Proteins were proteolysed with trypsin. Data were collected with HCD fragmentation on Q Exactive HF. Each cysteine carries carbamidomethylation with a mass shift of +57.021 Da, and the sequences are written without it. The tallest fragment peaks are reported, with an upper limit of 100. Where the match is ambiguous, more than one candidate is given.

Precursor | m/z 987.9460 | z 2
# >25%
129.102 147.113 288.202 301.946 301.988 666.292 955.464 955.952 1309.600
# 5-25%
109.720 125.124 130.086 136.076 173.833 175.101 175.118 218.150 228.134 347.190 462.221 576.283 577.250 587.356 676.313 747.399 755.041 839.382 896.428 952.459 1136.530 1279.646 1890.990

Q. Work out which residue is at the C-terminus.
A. The residue is lysine (K).

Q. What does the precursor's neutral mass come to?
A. A neutral mass of 1973.877 Da follows from (m/z − 1.00728) × 2.

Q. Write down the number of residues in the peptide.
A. 16 residues.

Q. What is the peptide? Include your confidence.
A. KFM[Oxidation]QDPMEIYVDDEAK (99%)

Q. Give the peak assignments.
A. 129.102 = y1-H2O | 130.086 = y1-NH3 | 136.076 = immonium Y | 147.113 = y1 | 218.150 = y2 | 347.190 = y3 | 462.221 = y4 | 577.250 = y5 | 666.292 = b5 | 676.313 = y6 | 839.382 = y7 | 952.459 = y8 | 955.952 = precursor-CH4SO^2 | 1136.530 = b9 | 1309.600 = y11

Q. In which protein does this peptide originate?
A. DEAD-box ATP-dependent RNA helicase 56 (RH56, Q9LFN6), residues 242 to 257; it is shared, with other genes numbering 2.

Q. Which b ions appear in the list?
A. b5 and b9.

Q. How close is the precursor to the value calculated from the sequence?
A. The m/z calculates to 987.9448, so the error is +1.2 ppm.